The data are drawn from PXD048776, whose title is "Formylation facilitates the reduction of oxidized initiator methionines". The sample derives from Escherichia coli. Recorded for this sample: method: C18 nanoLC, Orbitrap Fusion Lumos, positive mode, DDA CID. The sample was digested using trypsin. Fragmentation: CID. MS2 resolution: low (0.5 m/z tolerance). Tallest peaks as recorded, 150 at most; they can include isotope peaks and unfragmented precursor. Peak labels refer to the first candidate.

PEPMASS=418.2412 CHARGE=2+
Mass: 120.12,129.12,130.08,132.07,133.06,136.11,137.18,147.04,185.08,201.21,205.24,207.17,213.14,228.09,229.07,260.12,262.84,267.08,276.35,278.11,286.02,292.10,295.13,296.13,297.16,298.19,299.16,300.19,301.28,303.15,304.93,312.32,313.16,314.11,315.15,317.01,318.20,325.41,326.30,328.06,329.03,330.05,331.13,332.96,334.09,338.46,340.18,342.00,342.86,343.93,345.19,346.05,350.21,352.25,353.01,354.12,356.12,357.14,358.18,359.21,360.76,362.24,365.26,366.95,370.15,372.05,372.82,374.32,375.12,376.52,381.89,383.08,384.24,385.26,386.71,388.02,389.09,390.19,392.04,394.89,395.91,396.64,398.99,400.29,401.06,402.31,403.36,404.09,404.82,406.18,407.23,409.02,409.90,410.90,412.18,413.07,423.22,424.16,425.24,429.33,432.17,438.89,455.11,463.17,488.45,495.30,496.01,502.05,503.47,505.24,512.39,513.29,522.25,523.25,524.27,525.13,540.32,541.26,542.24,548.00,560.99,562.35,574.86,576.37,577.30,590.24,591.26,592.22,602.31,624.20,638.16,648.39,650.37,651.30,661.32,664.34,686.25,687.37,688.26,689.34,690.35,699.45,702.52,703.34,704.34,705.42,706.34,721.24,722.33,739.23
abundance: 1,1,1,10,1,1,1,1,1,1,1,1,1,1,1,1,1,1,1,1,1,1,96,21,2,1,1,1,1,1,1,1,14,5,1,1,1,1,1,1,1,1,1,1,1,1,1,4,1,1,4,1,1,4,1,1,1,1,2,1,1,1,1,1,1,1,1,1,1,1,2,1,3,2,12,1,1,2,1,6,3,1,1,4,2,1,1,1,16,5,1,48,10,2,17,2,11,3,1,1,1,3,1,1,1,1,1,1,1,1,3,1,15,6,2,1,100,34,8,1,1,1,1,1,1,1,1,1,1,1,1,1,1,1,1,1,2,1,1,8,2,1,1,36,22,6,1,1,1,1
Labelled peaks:
y3	423.22
b3	342.00
b6	689.34
y3-NH3	406.18
p-H2O(2+)	409.02
y3-NH3 iso1	407.23
y3 iso1	424.16
b6 iso1	690.35
Best match: MIPAYIK, 99%
Mods: none | Formula: C40H66N8O9S | Matched intensity: 13% | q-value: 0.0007 | Source protein: Phage repressor protein (ECs_0300, Q8X7I7) | Residues the ladder does not order: M1-P3, Y5-I6